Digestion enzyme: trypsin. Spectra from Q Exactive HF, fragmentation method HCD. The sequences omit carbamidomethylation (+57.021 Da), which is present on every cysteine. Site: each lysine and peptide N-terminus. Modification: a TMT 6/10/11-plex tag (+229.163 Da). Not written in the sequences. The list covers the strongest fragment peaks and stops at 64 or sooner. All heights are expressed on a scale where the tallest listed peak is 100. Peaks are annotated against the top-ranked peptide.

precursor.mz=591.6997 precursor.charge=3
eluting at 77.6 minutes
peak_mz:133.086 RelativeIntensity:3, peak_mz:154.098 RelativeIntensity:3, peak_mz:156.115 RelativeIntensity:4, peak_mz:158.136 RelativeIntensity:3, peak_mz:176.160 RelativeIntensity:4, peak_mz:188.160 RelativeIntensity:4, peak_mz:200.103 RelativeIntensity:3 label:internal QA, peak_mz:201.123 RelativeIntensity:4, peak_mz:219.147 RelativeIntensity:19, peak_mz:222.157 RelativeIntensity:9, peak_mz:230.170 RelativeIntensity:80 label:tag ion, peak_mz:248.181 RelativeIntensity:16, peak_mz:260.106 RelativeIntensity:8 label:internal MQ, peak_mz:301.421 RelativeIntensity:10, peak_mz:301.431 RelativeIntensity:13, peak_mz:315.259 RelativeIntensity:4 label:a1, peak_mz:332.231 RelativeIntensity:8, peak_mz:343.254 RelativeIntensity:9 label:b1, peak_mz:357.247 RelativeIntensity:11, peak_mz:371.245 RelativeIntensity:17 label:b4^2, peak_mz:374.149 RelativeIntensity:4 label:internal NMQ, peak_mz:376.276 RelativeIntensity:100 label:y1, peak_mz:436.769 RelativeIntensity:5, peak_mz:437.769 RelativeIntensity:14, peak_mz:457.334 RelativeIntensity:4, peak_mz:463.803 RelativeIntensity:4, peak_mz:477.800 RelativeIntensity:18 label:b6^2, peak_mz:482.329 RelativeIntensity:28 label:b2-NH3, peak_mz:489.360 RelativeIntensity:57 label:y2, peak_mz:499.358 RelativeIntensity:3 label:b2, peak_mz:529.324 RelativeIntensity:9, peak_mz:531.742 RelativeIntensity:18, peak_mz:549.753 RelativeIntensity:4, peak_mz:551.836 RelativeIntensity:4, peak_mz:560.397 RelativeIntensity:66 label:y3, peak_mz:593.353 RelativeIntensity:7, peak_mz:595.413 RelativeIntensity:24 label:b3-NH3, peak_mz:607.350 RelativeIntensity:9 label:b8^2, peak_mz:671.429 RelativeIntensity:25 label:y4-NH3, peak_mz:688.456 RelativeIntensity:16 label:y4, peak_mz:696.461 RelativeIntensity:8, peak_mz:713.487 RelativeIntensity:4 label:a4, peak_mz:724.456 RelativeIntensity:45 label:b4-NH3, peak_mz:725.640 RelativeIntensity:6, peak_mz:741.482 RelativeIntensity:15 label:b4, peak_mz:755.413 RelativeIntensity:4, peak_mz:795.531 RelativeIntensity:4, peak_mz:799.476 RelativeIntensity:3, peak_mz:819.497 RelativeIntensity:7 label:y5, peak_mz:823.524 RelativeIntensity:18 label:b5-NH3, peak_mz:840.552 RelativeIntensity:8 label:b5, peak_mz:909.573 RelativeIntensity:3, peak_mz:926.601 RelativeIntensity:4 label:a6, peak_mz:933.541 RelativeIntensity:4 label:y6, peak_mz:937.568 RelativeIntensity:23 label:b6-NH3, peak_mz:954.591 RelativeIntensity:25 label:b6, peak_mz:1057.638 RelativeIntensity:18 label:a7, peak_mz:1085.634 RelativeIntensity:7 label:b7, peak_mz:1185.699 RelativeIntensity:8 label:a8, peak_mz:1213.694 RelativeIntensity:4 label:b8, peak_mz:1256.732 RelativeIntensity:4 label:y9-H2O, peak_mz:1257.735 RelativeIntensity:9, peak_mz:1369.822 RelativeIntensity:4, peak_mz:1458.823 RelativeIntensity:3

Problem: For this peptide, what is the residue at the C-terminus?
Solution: Lysine (K)

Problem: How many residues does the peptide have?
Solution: 11 residues in total.

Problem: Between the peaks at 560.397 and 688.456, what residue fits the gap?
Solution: The observed gap, 128.059, agrees with the residue mass of glutamine (Q), 128.059.

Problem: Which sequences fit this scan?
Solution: LRLEVNMQALK, 99%

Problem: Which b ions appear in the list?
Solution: b1, b2, b4, b5, b6, b7 and b8.

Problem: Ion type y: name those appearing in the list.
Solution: y1, y2, y3, y4, y5 and y6.